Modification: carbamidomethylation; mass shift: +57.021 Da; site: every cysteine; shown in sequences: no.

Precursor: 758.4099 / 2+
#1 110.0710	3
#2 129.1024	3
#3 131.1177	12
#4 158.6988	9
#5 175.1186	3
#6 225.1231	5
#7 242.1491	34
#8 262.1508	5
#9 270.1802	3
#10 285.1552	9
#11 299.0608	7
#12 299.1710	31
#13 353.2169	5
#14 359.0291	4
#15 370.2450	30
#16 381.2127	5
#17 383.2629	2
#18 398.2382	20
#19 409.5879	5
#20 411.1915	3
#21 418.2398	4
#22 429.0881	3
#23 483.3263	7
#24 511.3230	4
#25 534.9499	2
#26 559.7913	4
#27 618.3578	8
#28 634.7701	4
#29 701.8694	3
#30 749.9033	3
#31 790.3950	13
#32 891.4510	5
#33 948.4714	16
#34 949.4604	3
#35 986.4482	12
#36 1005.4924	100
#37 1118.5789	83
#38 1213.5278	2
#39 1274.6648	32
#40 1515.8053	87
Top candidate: LQGVLGGTGDSLGVSR
Est. probability: 99%
Other contenders: -
PTMs: none
Molecular formula: C63H110N20O23
Monoisotopic mass: 1514.8053 Da
Precursor error: -0.0 ppm
Share of listed intensity explained: 84%
Bond coverage: 11 of 15
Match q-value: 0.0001
Taxon: Homo sapiens
Precursor neutral mass: 1514.805 Da
Stretches of unproven order: T8-D10, S11-L12, G13-V14
Fragment assignments: 175.1186 (y1+), 225.1231 (b2-NH3+), 242.1491 (b2+), 262.1508 (y2+), 270.1802 (GVL internal), 285.1552 (QGV internal), 299.1710 (b3+), 370.2450 (a4+), 381.2127 (b4-NH3+), 398.2382 (b4+), 418.2398 (y4+), 483.3263 (a5+), 511.3230 (b5+), 559.7913 (y12++), 618.3578 (y6+), 701.8694 (y15++), 891.4510 (y9+), 948.4714 (y10+), 1005.4924 (y11+), 1118.5789 (y12+), 1274.6648 (y14+), 1515.8053 (p+)

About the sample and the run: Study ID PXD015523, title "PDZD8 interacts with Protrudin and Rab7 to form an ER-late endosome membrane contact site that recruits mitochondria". The sample comes from Homo sapiens. The sample: strain: HCT116; material: cells; treatment: DSP crosslinking; extract: immunoprecipitation, on-bead tryptic digest. The peptides result from digestion with trypsin. What were the spectra measured on? Q Exactive Plus. Multiply charged fragments may be listed at their singly charged m/z, since the data were charge-deconvoluted.